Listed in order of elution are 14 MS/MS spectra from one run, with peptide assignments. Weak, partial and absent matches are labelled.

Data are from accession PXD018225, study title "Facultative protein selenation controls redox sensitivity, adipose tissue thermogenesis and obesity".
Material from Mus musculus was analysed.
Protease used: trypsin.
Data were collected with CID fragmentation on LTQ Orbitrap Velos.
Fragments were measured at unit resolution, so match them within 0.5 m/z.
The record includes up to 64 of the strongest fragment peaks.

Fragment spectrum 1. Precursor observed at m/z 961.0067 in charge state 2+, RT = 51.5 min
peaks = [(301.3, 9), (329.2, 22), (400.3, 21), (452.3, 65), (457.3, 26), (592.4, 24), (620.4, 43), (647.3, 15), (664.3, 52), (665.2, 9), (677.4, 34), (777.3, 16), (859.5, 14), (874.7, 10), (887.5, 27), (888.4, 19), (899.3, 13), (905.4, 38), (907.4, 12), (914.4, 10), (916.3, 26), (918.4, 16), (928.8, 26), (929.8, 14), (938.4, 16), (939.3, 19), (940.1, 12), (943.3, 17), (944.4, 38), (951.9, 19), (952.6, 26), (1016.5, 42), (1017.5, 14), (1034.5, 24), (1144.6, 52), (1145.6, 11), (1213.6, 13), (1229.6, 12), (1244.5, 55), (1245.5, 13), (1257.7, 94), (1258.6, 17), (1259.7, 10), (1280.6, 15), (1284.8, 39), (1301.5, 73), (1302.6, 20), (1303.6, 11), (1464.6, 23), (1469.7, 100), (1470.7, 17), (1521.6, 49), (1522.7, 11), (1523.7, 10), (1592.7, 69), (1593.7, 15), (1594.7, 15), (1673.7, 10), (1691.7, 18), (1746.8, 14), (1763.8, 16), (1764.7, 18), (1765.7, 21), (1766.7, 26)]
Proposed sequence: (tmt)-VAGYGPIEQLPDYNR - very strong
Species: Mus musculus
Specificity: one end was not made by the enzyme
Peaks accounted for: 301.3 = a(1); 329.2 = b(1); 400.3 = b(2); 452.3 = y(3); 457.3 = b(3); 592.4 = a(4); 620.4 = b(4); 647.3 = y(5)-NH3; 664.3 = y(5); 665.2 = y(5) M+1; 677.4 = b(5); 777.3 = y(6); 859.5 = a(7); 887.5 = b(7); 905.4 = y(7); 951.9 = precursor-H2O++; 1016.5 = b(8); 1017.5 = b(8) M+1; 1034.5 = y(8); 1144.6 = b(9); 1145.6 = b(9) M+1; 1244.5 = y(10); 1245.5 = y(10) M+1; 1257.7 = b(10); 1258.6 = b(10) M+1; 1301.5 = y(11); 1302.6 = y(11) M+1; 1464.6 = y(12); 1469.7 = b(12); 1470.7 = b(12) M+1; 1521.6 = y(13); 1522.7 = y(13) M+1; 1592.7 = y(14); 1593.7 = y(14) M+1; 1746.8 = b(14)

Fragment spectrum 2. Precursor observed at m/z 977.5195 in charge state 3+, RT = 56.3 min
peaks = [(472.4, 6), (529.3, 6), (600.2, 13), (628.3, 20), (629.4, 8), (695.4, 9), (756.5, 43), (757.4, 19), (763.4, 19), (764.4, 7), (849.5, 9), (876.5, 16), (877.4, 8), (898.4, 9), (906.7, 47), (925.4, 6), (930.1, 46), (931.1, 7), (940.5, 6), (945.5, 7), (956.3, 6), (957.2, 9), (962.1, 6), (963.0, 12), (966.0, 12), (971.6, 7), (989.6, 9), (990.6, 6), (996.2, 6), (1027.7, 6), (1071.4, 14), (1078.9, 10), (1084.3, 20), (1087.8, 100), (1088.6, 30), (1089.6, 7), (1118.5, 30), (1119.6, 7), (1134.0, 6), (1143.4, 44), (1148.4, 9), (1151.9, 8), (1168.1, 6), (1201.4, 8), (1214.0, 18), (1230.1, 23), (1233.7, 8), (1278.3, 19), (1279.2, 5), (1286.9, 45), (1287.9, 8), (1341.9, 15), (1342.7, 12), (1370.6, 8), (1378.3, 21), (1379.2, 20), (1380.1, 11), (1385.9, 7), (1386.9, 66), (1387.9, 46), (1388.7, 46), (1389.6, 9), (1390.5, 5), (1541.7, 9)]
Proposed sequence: (tmt)-QNGVQPSMPTAAERDEILGAMQK(tmt) as its M+1 isotope - very strong
Species: Mus musculus
Peaks accounted for: 472.4 = b(2); 529.3 = b(3); 628.3 = b(4); 629.4 = b(4) M+1; 695.4 = y(10)++; 756.5 = b(5); 757.4 = b(5) M+1; 763.4 = y(5); 764.4 = y(5) M+1; 876.5 = y(6); 877.4 = y(6) M+1; 906.7 = b(15)++; 930.1 = y(15)++; 940.5 = b(7); 962.1 = b(16)-H2O++; 971.6 = y(7)-H2O; 989.6 = y(7); 990.6 = y(7) M+1; 1027.7 = b(17)++; 1071.4 = b(8); 1084.3 = b(18)++; 1087.8 = y(18)++; 1118.5 = y(8); 1119.6 = y(8) M+1; 1148.4 = b(20)++; 1151.9 = y(19)++; 1201.4 = y(20)++; 1214.0 = b(21)++; 1230.1 = y(21)++; 1233.7 = y(9); 1286.9 = y(22)++

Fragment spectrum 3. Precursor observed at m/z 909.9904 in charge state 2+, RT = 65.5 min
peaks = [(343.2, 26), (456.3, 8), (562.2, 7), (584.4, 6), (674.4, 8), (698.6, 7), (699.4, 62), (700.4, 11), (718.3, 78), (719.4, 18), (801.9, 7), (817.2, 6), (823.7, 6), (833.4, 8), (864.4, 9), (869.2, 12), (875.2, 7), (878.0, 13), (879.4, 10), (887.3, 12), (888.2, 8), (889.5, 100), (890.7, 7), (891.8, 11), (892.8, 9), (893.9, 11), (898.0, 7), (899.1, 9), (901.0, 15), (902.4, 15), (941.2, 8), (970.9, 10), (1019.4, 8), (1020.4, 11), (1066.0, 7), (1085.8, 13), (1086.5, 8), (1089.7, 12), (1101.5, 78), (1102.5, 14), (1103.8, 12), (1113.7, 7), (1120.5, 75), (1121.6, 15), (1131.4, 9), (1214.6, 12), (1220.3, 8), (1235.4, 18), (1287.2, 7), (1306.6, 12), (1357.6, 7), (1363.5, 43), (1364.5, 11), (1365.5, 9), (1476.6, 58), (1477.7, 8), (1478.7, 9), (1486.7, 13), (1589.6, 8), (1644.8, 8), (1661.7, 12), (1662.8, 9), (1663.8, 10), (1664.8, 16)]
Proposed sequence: (tmt)-ILGADTSVDLE(me)ETGR - moderate; (tmt)-ILGADTSVDLEE(me)TGR - very weak
Same sequence; the site is what is uncertain.
Species: Mus musculus
Peaks accounted for for the first candidate: 343.2 = b(1); 456.3 = b(2); 584.4 = b(4); 699.4 = b(5); 700.4 = b(5) M+1; 718.3 = y(6); 719.4 = y(6) M+1; 833.4 = y(7); 887.3 = b(7); 888.2 = b(7) M+1; 901.0 = precursor-H2O++; 1019.4 = y(9); 1101.5 = b(9); 1102.5 = b(9) M+1; 1120.5 = y(10); 1121.6 = y(10) M+1; 1214.6 = b(10); 1235.4 = y(11); 1306.6 = y(12); 1357.6 = b(11); 1363.5 = y(13); 1364.5 = y(13) M+1; 1476.6 = y(14); 1477.7 = y(14) M+1; 1486.7 = b(12); 1644.8 = b(14)

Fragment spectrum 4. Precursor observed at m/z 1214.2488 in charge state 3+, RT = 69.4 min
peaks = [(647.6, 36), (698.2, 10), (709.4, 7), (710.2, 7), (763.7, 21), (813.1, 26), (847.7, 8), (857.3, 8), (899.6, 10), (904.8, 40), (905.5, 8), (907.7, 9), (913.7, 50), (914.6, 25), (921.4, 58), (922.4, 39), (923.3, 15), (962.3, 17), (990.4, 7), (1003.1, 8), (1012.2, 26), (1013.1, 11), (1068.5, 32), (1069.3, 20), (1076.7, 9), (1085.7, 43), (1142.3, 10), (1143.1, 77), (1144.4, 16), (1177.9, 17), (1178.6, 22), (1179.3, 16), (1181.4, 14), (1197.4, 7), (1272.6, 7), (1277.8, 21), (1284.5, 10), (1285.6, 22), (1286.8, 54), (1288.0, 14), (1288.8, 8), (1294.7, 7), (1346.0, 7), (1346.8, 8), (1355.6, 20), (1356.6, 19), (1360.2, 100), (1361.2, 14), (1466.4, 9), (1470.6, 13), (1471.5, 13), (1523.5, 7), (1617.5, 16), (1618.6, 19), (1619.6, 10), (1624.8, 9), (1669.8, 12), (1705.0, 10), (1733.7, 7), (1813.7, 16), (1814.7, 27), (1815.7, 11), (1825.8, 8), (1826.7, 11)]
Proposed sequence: (tmt)-K(tmt)GSQMSTDTMVSN(deam)PVFDASEFPDNYEAGR as its M+1 isotope - weak; (tmt)-K(tmt)GSQ(deam)MSTDTMVSNPVFDASEFPDNYEAGR as its M+1 isotope - weak
Species: Mus musculus
Peaks accounted for for the first candidate: 647.6 = b(8)++; 698.2 = b(9)++; 709.4 = y(6); 763.7 = b(10)++; 813.1 = b(11)++; 907.7 = y(16)++; 913.7 = b(13)++; 921.4 = y(8); 922.4 = y(8) M+1; 1003.1 = b(15)-H2O++; 1012.2 = b(15)++; 1068.5 = y(9); 1069.3 = y(9) M+1; 1076.7 = b(16)-H2O++; 1085.7 = b(16)++; 1143.1 = b(17)++; 1178.6 = b(7) or b(18)++; 1197.4 = y(10); 1277.8 = b(20)-H2O++; 1284.5 = y(11); 1286.8 = b(20)++; 1355.6 = y(12); 1356.6 = y(12) M+1; 1360.2 = b(21)++; 1466.4 = b(23)++; 1470.6 = y(13); 1471.5 = y(13) M+1; 1523.5 = b(24)++; 1624.8 = b(11); 1705.0 = b(27)++; 1733.7 = b(28)++; 1813.7 = y(16)

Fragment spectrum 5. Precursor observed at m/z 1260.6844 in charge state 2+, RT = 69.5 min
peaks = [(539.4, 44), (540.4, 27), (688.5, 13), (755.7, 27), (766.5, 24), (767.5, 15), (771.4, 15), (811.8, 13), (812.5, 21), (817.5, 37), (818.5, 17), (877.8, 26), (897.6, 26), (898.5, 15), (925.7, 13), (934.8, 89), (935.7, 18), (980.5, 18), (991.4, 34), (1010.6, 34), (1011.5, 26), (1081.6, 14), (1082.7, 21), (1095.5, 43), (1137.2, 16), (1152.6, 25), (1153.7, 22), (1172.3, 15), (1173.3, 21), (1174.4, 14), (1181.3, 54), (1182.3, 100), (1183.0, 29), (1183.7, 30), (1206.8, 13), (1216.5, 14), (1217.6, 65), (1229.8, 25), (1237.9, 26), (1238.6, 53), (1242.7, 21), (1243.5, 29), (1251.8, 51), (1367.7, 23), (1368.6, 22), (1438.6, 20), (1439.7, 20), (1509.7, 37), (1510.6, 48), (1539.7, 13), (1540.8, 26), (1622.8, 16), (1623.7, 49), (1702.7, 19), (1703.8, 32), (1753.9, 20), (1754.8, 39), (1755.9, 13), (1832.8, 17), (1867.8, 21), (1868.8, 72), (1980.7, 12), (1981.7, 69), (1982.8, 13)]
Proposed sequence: (tmt)-TK(tmt)EYTAC(nem)ELMNIYK(tmt) as its M+1 isotope - moderate; (tmt)-TK(tmt)EYTAC(nem)ELMN(deam)IYK(tmt) - very weak
Either deamidation, or the instrument picked a heavier isotope.
Species: Mus musculus
Peaks accounted for for the first candidate: 539.4 = y(2); 688.5 = b(2); 766.5 = y(4); 767.5 = y(4) M+1; 817.5 = b(3); 818.5 = b(3) M+1; 897.6 = y(5); 898.5 = y(5) M+1; 980.5 = b(4); 1010.6 = y(6); 1011.5 = y(6) M+1; 1081.6 = b(5); 1095.5 = y(13)++; 1152.6 = b(6); 1153.7 = b(6) M+1; 1367.7 = y(8); 1368.6 = y(8) M+1; 1509.7 = b(8); 1539.7 = y(10); 1622.8 = b(9); 1702.7 = y(11); 1753.9 = b(10)

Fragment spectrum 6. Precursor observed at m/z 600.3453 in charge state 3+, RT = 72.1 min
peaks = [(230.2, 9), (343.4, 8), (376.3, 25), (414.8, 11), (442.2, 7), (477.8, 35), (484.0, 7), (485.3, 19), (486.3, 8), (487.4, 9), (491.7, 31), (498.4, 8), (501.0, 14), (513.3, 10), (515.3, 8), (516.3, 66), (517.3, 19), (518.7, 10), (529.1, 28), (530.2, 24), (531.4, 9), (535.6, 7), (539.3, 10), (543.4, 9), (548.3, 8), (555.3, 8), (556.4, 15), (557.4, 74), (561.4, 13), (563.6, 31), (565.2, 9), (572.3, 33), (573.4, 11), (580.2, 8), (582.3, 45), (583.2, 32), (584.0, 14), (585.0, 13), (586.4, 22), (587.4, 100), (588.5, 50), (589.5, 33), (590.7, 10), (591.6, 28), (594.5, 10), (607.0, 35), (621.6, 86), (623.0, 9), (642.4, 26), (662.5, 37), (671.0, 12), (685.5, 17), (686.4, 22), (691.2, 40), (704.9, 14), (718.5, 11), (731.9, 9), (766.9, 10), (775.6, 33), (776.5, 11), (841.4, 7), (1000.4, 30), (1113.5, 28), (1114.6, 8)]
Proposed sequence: (tmt)-LGGEVSC(nem)LVAGT(-h2o)K(tmt) - strong
Species: Mus musculus
Peaks accounted for: 230.2 = y(2)++; 376.3 = y(1); 442.2 = y(2)-NH3; 491.7 = b(7)-H2O++; 501.0 = b(7)++; 516.3 = y(3); 517.3 = y(3) M+1; 548.3 = b(8)-H2O++; 557.4 = b(8)++; 586.4 = b(4); 587.4 = y(4); 588.5 = y(4) M+1; 594.5 = precursor-H2O+++; 607.0 = b(9)++; 642.4 = b(10)++; 671.0 = b(11)++; 685.5 = b(5); 686.4 = y(5); 1000.4 = b(7); 1113.5 = b(8)

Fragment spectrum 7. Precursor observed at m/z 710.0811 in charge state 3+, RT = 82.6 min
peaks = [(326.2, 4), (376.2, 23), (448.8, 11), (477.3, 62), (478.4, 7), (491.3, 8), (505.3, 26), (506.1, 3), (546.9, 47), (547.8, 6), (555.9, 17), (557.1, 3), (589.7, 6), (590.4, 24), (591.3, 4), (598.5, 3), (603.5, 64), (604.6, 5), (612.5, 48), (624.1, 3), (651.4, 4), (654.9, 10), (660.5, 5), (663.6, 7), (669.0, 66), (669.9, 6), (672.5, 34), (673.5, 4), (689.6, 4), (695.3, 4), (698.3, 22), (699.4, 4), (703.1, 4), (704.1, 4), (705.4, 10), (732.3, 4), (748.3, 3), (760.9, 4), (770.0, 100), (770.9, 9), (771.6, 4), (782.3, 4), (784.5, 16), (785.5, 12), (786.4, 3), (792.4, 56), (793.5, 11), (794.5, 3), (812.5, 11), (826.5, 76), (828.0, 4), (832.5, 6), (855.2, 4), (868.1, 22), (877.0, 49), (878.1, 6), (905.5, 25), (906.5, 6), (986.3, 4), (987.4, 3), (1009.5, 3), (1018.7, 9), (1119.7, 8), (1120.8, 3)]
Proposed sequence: (tmt)-GGLGHMNITLLSDITK(tmt) - very strong
Specificity: one end was not made by the enzyme
Peaks accounted for: 376.2 = y(1); 448.8 = b(7)++; 477.3 = y(2); 478.4 = y(2) M+1; 505.3 = b(8)++; 546.9 = b(9)-H2O++; 555.9 = b(9)++; 590.4 = y(3); 591.3 = y(3) M+1; 603.5 = b(10)-H2O++; 612.5 = b(10)++; 651.4 = b(5); 669.0 = b(11)++; 705.4 = y(4); 770.0 = b(13)++; 782.3 = b(6); 792.4 = y(5); 793.5 = y(5) M+1; 826.5 = b(14)++; 868.1 = b(15)-H2O++; 877.0 = b(15)++; 905.5 = y(6); 906.5 = y(6) M+1; 1009.5 = b(8); 1018.7 = y(7); 1119.7 = y(8); 1120.8 = y(8) M+1

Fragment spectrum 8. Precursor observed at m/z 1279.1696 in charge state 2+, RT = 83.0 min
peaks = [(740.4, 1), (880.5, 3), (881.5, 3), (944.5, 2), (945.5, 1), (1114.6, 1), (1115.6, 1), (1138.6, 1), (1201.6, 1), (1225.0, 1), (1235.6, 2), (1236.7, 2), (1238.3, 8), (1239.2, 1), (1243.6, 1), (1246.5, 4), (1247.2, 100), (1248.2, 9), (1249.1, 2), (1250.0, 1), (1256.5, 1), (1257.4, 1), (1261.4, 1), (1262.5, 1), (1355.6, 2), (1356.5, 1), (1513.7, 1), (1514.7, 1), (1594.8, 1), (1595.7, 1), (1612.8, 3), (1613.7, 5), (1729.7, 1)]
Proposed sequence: (tmt)-QVGPEMGGEQLGTVPM(ox)PILMAR as its M+1 isotope - very weak; (tmt)-QVGPEMGGEQLGTVPMPILM(ox)AR as its M+1 isotope - very weak
Same sequence; the site is what is uncertain.
Peaks accounted for for the first candidate: 944.5 = y(8); 945.5 = y(8) M+1; 1612.8 = b(14)

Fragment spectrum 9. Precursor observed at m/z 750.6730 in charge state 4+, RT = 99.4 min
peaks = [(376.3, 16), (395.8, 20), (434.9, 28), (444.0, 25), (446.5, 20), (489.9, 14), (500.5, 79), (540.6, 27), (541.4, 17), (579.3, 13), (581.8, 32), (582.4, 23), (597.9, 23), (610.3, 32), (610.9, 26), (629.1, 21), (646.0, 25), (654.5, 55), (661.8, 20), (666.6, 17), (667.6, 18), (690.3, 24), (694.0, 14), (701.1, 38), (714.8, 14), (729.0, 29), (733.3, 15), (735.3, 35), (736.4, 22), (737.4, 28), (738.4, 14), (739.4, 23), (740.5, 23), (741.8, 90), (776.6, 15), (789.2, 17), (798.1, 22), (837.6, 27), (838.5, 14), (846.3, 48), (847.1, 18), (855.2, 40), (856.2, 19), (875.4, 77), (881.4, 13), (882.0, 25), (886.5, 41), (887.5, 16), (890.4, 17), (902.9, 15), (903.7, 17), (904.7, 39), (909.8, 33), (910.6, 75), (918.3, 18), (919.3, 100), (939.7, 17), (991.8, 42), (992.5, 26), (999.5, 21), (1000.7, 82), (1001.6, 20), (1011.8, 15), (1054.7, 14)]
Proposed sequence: (tmt)-DVPITMIYGANTWIDTSTGK(tmt)K(tmt) as its M+1 isotope - very strong
Species: Mus musculus
Peaks accounted for: 376.3 = y(1); 446.5 = y(4)++; 489.9 = y(5)++; 540.6 = y(6)++; 646.0 = b(10)++; 654.5 = b(4) or y(8)++; 798.1 = y(10)++; 855.2 = y(11)++; 886.5 = b(6); 887.5 = b(6) M+1; 890.4 = y(12)++; 902.9 = b(14)++; 919.3 = y(13)++; 999.5 = b(7); 1000.7 = y(14)++; 1054.7 = b(17)++

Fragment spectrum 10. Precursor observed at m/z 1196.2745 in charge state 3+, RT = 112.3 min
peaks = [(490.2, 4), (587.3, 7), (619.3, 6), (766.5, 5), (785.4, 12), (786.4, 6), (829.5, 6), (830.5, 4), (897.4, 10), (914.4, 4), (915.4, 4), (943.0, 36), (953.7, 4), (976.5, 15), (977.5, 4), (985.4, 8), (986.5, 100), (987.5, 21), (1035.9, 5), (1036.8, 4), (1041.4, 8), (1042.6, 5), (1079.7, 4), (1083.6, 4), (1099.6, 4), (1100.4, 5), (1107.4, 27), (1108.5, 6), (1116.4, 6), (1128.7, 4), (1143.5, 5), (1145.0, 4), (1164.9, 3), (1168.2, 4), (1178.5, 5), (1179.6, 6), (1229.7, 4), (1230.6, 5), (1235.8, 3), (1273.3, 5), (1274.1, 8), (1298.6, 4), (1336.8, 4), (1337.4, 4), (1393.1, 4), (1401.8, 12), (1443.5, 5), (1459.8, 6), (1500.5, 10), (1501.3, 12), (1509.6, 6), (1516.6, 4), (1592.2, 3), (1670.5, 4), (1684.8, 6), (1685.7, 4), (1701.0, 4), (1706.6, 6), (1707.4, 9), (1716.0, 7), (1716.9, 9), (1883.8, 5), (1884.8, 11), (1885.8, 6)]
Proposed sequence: (tmt)-C(nem)IVDEAMLTGESVPQMK(tmt)EPIEDLSPDR as its M+1 isotope - strong; (tmt)-C(nem)IVDEAMLTGESVPQ(deam)MK(tmt)EPIEDLSPDR - very weak
Either deamidation, or the instrument picked a heavier isotope.
Species: Mus musculus
Peaks accounted for for the first candidate: 587.3 = y(5); 785.4 = b(4); 786.4 = b(4) M+1; 897.4 = b(5)-NH3; 914.4 = b(5); 943.0 = y(14)++; 985.4 = b(6); 1041.4 = y(9); 1042.6 = y(9) M+1; 1116.4 = b(7); 1128.7 = y(18)++; 1229.7 = b(8); 1235.8 = y(20)++; 1273.3 = b(18)++; 1336.8 = y(22)++; 1500.5 = b(22)++; 1516.6 = b(11); 1684.8 = b(13)-H2O; 1685.7 = b(13)-H2O M+1; 1883.8 = y(14)

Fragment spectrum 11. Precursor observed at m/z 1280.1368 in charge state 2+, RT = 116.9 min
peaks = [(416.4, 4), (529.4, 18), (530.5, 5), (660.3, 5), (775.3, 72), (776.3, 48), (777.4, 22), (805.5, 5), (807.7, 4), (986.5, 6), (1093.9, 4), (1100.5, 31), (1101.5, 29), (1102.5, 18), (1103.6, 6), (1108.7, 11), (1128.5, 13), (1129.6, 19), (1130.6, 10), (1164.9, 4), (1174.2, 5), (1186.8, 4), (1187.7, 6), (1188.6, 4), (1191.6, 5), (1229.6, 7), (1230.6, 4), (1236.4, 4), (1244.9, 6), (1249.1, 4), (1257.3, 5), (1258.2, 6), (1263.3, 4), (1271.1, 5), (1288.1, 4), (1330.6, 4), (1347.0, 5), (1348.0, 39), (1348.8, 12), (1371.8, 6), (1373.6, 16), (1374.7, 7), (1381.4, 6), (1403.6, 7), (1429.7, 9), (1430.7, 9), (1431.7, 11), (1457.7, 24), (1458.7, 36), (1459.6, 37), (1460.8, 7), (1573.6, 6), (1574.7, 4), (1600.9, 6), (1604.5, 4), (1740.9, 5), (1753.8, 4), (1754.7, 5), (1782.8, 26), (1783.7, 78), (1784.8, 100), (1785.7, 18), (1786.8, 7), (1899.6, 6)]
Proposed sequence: (tmt)-GLEMDPIDC(nem)TPPEYILPGSR as its M+2 isotope - strong
Species: Mus musculus
Peaks accounted for: 529.4 = y(5) or b(3); 660.3 = b(4); 775.3 = b(5); 805.5 = y(7); 1100.5 = b(8); 1128.5 = y(10); 1229.6 = y(11); 1230.6 = y(11) M+1; 1429.7 = b(10); 1430.7 = b(10) M+1; 1457.7 = y(12); 1782.8 = y(15)

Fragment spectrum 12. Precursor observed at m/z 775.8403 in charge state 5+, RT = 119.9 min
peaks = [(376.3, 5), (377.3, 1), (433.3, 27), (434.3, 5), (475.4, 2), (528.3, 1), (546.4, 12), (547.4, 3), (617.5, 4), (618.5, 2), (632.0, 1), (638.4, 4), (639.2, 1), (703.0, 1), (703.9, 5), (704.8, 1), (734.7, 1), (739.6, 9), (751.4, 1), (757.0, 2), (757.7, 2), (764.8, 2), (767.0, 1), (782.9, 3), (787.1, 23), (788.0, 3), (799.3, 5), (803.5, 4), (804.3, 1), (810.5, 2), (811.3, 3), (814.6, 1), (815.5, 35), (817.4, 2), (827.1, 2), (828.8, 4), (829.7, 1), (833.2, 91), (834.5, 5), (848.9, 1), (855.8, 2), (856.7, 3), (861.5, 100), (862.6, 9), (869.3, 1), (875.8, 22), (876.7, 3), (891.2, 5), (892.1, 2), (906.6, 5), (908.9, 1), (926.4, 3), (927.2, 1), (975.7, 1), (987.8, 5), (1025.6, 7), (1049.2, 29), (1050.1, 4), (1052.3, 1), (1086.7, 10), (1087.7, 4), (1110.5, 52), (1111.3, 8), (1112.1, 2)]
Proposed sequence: (tmt)-GFLNSSELSELAAGPDREGSLK(tmt)DQLALAIGK(tmt) as its M+1 isotope - very strong
Species: Mus musculus
Peaks accounted for: 376.3 = y(1); 377.3 = y(1) M+1; 433.3 = y(2); 546.4 = y(3); 547.4 = b(3); 617.5 = y(4); 618.5 = y(4) M+1; 739.6 = b(12)++; 817.4 = b(6)-H2O; 861.5 = y(21)+++; 1049.2 = b(26)+++; 1086.7 = y(16)++; 1110.5 = b(28)+++

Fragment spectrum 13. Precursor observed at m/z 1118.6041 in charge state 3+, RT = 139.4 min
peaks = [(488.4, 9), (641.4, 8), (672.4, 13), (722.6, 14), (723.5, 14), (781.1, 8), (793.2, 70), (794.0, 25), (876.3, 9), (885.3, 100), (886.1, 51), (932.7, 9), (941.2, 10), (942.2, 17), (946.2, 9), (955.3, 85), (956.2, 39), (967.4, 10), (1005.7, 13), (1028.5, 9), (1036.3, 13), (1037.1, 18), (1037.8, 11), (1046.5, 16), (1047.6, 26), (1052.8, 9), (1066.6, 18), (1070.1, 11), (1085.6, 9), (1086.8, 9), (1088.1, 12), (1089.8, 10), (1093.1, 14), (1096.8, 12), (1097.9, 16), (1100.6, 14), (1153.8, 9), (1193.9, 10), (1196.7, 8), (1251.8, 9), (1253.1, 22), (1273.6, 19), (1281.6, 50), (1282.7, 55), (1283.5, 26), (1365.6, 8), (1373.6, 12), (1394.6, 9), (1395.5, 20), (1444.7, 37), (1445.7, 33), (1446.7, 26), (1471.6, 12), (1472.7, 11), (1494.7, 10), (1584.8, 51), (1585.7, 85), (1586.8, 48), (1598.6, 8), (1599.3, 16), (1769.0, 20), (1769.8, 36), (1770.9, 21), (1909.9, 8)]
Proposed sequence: (tmt)-TVLELM(ox)N(deam)PEAQLPQVYPFAADLYQK(tmt) - moderate; (tmt)-TVLELM(ox)NPEAQLPQ(deam)VYPFAADLYQK(tmt) - very weak
Same sequence; the site is what is uncertain.
Peaks accounted for for the first candidate: 641.4 = y(9)++; 672.4 = b(4); 793.2 = b(12)++; 885.3 = y(13)++; 932.7 = b(6) or y(14)-H2O++; 955.3 = b(15)++; 1005.7 = y(15)++; 1037.1 = b(16)++; 1047.6 = b(7); 1085.6 = b(17)++; 1096.8 = y(17)-H2O++; 1273.6 = b(9); 1281.6 = y(9); 1444.7 = y(10); 1445.7 = y(10) M+1; 1585.7 = b(12); 1586.8 = b(12) M+1; 1769.0 = y(13); 1909.9 = b(15)

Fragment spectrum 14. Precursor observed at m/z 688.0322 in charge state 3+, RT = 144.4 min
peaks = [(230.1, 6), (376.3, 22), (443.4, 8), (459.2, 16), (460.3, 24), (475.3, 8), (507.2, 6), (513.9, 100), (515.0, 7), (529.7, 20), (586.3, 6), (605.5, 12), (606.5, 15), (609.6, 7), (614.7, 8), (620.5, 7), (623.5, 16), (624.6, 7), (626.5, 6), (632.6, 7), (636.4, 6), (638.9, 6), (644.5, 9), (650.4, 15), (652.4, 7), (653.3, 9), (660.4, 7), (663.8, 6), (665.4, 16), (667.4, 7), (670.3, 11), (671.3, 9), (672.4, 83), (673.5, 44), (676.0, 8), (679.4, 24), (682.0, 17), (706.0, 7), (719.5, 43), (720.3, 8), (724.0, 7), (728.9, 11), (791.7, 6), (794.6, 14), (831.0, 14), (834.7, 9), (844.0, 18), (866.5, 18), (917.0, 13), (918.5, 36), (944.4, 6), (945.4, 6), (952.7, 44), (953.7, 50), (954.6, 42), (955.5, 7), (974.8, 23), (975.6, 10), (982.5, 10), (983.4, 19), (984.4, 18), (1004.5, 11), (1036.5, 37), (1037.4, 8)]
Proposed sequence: (tmt)-TAMSVMADLGDLMVK(tmt), carrying a sodium ion in place of a proton (+21.982 Da) at an undetermined site - strong
Species: Mus musculus
Peaks accounted for: 376.3 = y(1); 475.3 = y(2); 513.9 = y(7)++; 606.5 = y(3); 620.5 = b(4); 672.4 = y(10)++ or b(11)++; 682.0 = precursor-H2O+++; 719.5 = y(4) or b(5); 728.9 = b(12)++; 794.6 = b(13)++; 831.0 = y(13)++; 844.0 = b(14)++; 866.5 = y(14)++; 1036.5 = b(8); 1037.4 = b(8) M+1